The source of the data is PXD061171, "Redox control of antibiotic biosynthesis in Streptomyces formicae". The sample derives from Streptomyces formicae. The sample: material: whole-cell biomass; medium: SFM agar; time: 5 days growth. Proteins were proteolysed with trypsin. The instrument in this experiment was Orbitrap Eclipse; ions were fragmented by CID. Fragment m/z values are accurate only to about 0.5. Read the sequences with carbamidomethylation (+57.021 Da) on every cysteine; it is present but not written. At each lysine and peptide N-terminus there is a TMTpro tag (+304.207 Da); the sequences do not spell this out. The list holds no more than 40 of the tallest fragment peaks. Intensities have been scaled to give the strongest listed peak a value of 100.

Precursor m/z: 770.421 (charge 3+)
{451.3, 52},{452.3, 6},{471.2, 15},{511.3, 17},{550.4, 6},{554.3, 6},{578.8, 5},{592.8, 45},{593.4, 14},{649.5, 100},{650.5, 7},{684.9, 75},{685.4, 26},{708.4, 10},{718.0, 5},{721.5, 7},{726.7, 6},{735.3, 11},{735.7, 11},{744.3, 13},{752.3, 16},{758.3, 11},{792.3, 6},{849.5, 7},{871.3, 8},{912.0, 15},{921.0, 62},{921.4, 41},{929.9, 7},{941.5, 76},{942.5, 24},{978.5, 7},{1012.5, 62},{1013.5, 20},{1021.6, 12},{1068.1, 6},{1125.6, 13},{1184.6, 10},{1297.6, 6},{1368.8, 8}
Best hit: FVVAGADGYIAPAEEQVLR (prob. 90%)
Modified residues: only the fixed ones
Share of listed intensity explained: 61%
Cleavages seen: 8 of 18
Source protein: Putative tellurium resistance protein (KY5_7943c, A0A291QML5)
Protein positions: 148-166
Precursor neutral mass: 2308.241 Da
Specificity: one end was not made by the enzyme
Stretches of unproven order: V2-A4, G5-A6, D7-G8, P12-L18
What each peak is:
{451.3, 52} = ?,{452.3, 6} = b1+,{471.2, 15} = y8++,{511.3, 17} = b8++,{550.4, 6} = ?,{554.3, 6} = y10-H2O++,{578.8, 5} = ?,{592.8, 45} = b9++,{593.4, 14} = ?,{649.5, 100} = b10++,{650.5, 7} = ?,{684.9, 75} = b11++,{685.4, 26} = ?,{708.4, 10} = ?,{718.0, 5} = ?,{721.5, 7} = b4+,{726.7, 6} = ?,{735.3, 11} = ?,{735.7, 11} = ?,{744.3, 13} = ?,{752.3, 16} = ?,{758.3, 11} = ?,{792.3, 6} = ?,{849.5, 7} = b6+,{871.3, 8} = ?,{912.0, 15} = ?,{921.0, 62} = ?,{921.4, 41} = ?,{929.9, 7} = y18++,{941.5, 76} = y8+,{942.5, 24} = y8+ iso1,{978.5, 7} = ?,{1012.5, 62} = y9+,{1013.5, 20} = y9+ iso1,{1021.6, 12} = b8+,{1068.1, 6} = b18++,{1125.6, 13} = y10+,{1184.6, 10} = b9+,{1297.6, 6} = b10+,{1368.8, 8} = b11+